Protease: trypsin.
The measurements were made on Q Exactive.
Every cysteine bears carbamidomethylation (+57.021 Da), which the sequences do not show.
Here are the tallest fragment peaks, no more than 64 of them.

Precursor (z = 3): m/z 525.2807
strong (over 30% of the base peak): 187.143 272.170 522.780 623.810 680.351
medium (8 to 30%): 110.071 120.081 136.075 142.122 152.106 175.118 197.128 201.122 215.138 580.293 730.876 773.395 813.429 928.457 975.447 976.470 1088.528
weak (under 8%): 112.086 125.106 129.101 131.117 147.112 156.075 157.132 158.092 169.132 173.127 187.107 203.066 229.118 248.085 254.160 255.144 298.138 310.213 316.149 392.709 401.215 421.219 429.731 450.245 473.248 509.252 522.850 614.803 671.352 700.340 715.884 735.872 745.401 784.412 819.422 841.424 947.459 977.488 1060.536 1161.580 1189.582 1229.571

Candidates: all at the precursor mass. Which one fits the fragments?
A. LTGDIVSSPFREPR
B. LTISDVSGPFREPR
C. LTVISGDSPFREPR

B fits best.

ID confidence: firm
Ions assigned: 112.09 is imm R-17 | 120.08 is imm F | 158.09 is y1-17 | 173.13 is internal IS-28 | 175.12 is y1 | 187.11 is internal VS | 187.14 is a2 | 197.13 is b2-18 | 201.12 is internal IS | 203.07 is internal SD | 215.14 is b2 | 254.16 is y2-18 | 255.14 is y2-17 | 272.17 is y2 | 298.14 is internal ISD-18 | 310.21 is b3-18 | 316.15 is internal ISD | 392.71 is y6-17^2 | 401.22 is y3 | 421.22 is y7-17^2 | 429.73 is y7^2 | 473.25 is y8^2 | 522.78 is y9^2 | 580.29 is y10^2 | 614.80 is y11-18^2 | 623.81 is y11^2 | 671.35 is y12-18^2 | 680.35 is y12^2 | 730.88 is y13^2 | 745.40 is a8 | 773.40 is b8 | 784.41 is y6-17 | 841.42 is y7-17 | 928.46 is y8-17